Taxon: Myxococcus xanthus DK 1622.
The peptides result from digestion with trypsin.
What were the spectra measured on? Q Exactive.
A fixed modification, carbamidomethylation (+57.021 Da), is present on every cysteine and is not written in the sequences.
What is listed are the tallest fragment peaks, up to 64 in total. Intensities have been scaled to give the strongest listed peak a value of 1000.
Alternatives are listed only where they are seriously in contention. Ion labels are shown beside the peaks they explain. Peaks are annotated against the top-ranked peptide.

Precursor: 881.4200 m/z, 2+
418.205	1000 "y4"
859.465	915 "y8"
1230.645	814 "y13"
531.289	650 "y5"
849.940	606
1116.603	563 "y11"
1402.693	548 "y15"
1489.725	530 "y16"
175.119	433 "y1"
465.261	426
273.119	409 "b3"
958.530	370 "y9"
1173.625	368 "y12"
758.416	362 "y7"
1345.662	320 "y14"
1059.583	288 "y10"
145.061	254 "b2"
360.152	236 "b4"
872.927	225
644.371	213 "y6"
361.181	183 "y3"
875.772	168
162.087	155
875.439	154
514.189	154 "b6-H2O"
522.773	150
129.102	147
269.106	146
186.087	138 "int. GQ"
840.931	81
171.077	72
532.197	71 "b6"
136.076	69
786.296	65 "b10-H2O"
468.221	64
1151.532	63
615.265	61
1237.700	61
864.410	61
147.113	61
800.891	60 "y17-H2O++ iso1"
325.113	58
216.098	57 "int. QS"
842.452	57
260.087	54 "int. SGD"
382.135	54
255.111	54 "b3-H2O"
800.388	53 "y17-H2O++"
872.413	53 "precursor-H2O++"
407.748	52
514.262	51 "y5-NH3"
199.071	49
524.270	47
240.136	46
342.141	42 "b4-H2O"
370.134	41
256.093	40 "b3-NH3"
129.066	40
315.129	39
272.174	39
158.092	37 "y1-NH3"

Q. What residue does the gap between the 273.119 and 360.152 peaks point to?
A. Gap: 87.033 | Match: serine (S) | Residue mass: 87.032

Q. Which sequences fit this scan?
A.
1. SGQSGDGGGTVTNLLGGER - 0.99

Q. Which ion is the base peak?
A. The peak at m/z 418.205 is assigned to y4, which represents the last 4 residues (GGER), charge 1+.